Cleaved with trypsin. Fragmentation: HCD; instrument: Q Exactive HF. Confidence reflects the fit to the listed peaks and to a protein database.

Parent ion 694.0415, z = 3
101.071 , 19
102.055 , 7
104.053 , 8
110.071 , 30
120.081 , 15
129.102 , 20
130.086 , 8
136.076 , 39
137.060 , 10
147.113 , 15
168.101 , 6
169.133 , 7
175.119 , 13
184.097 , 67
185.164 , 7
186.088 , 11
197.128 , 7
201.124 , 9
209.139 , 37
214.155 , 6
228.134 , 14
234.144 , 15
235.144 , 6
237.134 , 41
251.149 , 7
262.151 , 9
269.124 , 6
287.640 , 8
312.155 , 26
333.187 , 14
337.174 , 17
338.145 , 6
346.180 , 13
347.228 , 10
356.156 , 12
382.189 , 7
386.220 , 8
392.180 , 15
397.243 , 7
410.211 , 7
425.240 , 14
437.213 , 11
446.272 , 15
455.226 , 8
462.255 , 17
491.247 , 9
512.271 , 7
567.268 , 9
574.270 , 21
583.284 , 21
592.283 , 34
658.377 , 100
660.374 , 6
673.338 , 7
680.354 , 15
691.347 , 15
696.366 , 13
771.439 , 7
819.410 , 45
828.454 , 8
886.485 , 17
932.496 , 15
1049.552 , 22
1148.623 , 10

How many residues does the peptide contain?
The peptide has 19 residues.

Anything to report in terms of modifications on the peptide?
Yep: succinylation on K13.

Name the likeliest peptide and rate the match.
#1 HVPGGGSVQIVYK[Succinyl]PVDLSK	99%

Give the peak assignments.
658.377 → y6
819.410 → b9
237.134 → b2
136.076 → immonium Y
209.139 → a2
592.283 → b7
110.071 → immonium H
312.155 → PVD internal
1049.552 → y8
574.270 → b7-H2O
129.102 → y1-H2O
101.071 → immonium Q
886.485 → y7
337.174 → b8-H2O 2+
462.255 → y4
147.113 → y1
392.180 → YK[Succinyl] internal
691.347 → b8
932.496 → b10
234.144 → y2
425.240 → K[Succinyl]PV internal
228.134 → VQ internal
346.180 → b8 2+
356.156 → PGGGS internal
1148.623 → y9
347.228 → y3
491.247 → VYK[Succinyl] internal
201.124 → LS internal
287.640 → b7-H2O 2+
130.086 → y1-NH3
455.226 → PGGGSV internal
512.271 → PVDLS internal
169.133 → VP-CO internal
197.128 → VP internal
410.211 → b9 2+
673.338 → b8-H2O
269.124 → PGGG internal